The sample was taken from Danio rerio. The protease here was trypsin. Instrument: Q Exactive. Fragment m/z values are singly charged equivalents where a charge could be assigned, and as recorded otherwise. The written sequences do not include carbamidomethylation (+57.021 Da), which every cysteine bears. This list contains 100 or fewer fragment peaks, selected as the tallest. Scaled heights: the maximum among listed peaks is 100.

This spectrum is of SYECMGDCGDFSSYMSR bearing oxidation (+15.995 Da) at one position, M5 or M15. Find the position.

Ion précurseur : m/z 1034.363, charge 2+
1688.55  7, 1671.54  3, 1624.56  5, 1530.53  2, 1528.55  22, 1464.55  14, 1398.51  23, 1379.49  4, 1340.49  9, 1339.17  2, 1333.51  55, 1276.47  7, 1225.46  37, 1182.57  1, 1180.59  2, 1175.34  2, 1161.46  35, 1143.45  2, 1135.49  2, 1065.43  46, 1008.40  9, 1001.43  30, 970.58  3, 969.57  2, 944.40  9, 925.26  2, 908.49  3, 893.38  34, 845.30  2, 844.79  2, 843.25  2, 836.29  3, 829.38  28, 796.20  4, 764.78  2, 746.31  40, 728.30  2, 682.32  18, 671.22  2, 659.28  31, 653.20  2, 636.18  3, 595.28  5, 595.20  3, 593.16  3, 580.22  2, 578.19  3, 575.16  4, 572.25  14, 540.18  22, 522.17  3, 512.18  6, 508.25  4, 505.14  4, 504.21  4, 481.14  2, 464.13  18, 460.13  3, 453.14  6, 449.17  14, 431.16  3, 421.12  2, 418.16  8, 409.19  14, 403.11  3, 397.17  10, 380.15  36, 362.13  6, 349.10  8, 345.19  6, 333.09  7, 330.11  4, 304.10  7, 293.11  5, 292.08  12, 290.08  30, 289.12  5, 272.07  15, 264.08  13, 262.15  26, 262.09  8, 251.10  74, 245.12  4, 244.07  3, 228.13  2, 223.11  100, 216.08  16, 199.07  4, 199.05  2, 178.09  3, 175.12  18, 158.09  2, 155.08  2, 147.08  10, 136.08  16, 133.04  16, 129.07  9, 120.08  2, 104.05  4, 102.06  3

The assignment to M15 agrees with y6 at 746.31, y9 at 1065.43 and y10 at 1225.46, while the assignment to M5 does not. Modified at M15: SYECMGDCGDFSSYM[+15.9949]SR.

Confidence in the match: near certain
Fragment assignments:
Imm-E	102.06
Imm-M	104.05
Imm-F	120.08
Imm-C(cam)	133.04
Imm-Y	136.08
y1-NH3	158.09
y1	175.12
a2	223.11
y2-NH3	245.12
b2	251.10
internal EC-CO	262.09
y2	262.15
internal CM-CO	264.08
internal EC-H2O	272.07
internal EC	290.08
internal CM	292.08
internal YE	293.11
internal MGD	304.10
internal GDC	333.09
y3-CH4SO	345.19
internal CMG	349.10
b3-H2O	362.13
b3	380.15
internal ECM-H2O	403.11
y3	409.19
internal ECM	421.12
internal YEC	453.14
internal CMGD	464.13
y4-CH4SO	508.25
a4	512.18
b4-H2O	522.17
b4	540.18
y4	572.25
y5-CH4SO	595.28
b5-H2O	653.20
y5	659.28
b5	671.22
y6-CH4SO	682.32
y6-H2O	728.30
y6	746.31
y13^2+	764.78
y7-CH4SO	829.38
y14-NH3^2+	836.29
y14^2+	844.79
y7	893.38
y8-CH4SO	944.40
y9-CH4SO	1001.43
y8	1008.40
y9	1065.43
y10-CH4SO	1161.46
b10	1175.34
y10	1225.46
y12-CH4SO	1333.51
y11	1340.49
y12-H2O	1379.49
y13-CH4SO	1464.55
y13	1528.55